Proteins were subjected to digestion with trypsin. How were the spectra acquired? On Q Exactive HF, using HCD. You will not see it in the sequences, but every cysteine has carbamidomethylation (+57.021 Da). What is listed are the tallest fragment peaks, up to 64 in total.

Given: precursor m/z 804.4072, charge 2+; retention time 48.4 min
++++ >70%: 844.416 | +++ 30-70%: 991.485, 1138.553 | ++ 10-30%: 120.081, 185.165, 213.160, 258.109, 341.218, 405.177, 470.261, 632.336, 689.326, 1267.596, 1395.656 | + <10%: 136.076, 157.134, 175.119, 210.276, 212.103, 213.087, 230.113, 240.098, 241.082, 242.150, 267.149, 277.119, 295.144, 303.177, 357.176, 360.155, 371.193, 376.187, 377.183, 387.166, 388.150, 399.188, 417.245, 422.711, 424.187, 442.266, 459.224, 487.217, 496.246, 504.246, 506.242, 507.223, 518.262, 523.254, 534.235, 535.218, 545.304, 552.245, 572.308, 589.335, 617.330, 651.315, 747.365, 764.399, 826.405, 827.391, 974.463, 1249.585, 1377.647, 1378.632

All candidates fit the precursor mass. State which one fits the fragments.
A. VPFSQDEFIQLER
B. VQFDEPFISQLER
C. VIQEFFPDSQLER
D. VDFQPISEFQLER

Option: C; peptide: VIQEFFPDSQLER. Matches among the b and y ions: 3 for A, 4 for B, 17 for C and 3 for D.

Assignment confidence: 99%
Peak assignments:
844.42 → y7
991.49 → y8
1138.55 → y9
1267.60 → y10
185.17 → a2
632.34 → y5
258.11 → int(QE)
689.33 → y11-H2O 2+
120.08 → imm F
341.22 → b3
213.16 → b2
405.18 → int(QEF)
470.26 → b4
1395.66 → y11
175.12 → y1
1378.63 → y11-NH3
242.15 → int(IQ)
422.71 → y7 2+
230.11 → int(QE-CO)
371.19 → int(IQE)
617.33 → b5
747.37 → y6
240.10 → int(QE-H2O)
1249.59 → y10-H2O
387.17 → int(QEF-H2O)
589.34 → a5
552.25 → int(QEFF)
277.12 → int(EF)
827.39 → y7-NH3
496.25 → y8 2+
417.25 → y3
424.19 → int(EFF)
518.26 → int(IQEF)
442.27 → a4
213.09 → int(PD)
1377.65 → y11-H2O
764.40 → b6
507.22 → int(FFPD)
974.46 → y8-NH3
826.41 → y7-H2O
267.15 → int(FF-CO)
545.30 → y4
360.16 → int(FPD)
295.14 → int(FF)